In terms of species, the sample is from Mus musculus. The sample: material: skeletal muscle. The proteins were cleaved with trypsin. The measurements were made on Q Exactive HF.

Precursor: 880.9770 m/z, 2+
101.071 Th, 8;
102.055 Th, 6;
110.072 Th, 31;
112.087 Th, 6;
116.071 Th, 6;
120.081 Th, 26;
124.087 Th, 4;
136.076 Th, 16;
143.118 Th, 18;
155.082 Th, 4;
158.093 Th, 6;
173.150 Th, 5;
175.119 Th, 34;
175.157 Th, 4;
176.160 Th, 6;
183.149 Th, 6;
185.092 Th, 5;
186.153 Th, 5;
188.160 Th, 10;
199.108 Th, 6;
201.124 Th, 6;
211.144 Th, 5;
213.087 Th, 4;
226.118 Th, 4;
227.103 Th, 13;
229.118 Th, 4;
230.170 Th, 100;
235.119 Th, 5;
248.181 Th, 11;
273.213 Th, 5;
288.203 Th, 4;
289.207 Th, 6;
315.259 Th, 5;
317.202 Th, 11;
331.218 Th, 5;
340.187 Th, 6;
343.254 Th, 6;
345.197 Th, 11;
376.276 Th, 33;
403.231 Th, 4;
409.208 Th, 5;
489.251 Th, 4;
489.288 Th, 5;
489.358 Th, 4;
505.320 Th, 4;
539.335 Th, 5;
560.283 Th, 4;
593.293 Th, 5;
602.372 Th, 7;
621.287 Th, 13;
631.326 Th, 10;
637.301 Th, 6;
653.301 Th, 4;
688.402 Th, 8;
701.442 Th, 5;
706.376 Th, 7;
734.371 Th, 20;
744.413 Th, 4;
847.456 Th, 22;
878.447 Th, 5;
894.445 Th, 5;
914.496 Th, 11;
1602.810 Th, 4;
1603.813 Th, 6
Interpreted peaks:
mz,ion
175.119,y1 +R
688.402,y6
914.496,y8 +PE
317.202,b1 +[TMT6plex]-S
621.287,b4 +C[Carbamidomethyl]GS
734.371,b5 +L
847.456,b6 +L
158.093,y1-NH3
289.207,a1
593.293,a4
706.376,a5
340.187,internal LPE
102.055,E immonium
112.087,R-NH3 immonium
230.170,whole tag
Proposed peptide: [TMT6plex]-SC[Carbamidomethyl]GSLLPELSLAER (high)
Formula: C72[13C]4H130N19[15N]O25S; Calculated mass: 1759.9341 Da; Precursor mass error: +3.0 ppm; Explained intensity: 41%; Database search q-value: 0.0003; From protein: Leucine-rich PPR motif-containing protein, mitochondrial (Lrpprc, Q6PB66); Precursor neutral mass: 1759.939 Da; Residues the ladder does not order: C2-S4, P7-E8, L9-E13